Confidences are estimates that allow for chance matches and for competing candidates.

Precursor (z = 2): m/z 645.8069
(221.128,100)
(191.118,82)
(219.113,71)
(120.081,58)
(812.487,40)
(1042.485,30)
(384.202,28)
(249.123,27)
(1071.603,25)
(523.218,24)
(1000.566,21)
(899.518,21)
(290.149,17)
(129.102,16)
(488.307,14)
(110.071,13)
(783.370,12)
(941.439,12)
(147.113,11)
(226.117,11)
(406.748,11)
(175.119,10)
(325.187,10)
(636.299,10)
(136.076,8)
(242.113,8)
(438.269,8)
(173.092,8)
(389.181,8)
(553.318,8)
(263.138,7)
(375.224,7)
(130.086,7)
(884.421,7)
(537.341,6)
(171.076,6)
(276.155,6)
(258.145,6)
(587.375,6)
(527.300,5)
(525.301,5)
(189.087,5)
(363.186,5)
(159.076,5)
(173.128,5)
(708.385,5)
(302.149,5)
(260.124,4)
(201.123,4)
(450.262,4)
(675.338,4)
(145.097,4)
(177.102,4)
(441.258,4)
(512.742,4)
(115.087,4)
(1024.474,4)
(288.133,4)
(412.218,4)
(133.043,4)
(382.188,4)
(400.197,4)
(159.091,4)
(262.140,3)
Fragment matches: 147.113 = y1 +K, 262.140 = y2 +D, 363.186 = y3 +T, 523.218 = y4 +C(cam), 636.299 = y5 +I, 783.370 = y6 +F, 884.421 = y7 +T, 941.439 = y8 +G, 1042.485 = y9 +T, 249.123 = b2 +TF, 129.102 = y1-H2O, 130.086 = y1-NH3, 1024.474 = y9-H2O, 512.742 = y9-H2O 2+, 389.181 = b4-H2O, 221.128 = a2, 242.113 = TGT-H2O internal, 260.124 = TGT internal, 120.081 = Imm-F, 133.043 = Imm-C(cam)
Best match: TFTGTFIC(cam)TDK
Match confidence: 99%
PTMs: carbamidomethylation on C8
Calculated monoisotopic mass: 1289.5962 Da
Intensity explained: 40%
Cleavages seen: 9 of 10
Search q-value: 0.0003
Source protein: U1 snRNP component (A0A0F7ST67)
Residues: 31-41
Protein's organism: Phaffia rhodozyma
Probable second peptide in the scan: AFATSPQVLVEK (2+), giving 219.113 = b2, 276.155 = y2, 290.149 = b3, 375.224 = y3, 488.307 = y4, 587.375 = y5, 812.487 = y7, 899.518 = y8, 1000.566 = y9, 1071.603 = y10

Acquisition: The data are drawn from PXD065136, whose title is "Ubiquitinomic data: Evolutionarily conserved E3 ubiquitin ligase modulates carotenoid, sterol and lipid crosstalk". This sample is of Phaffia rhodozyma origin. Sample details: strain: CBS 6938; material: cells; time: 12 h culture; extract: K-ε-GG ubiquitin remnant peptide enrichment. The protease used was trypsin. Setup: Q Exactive HF-X, HCD.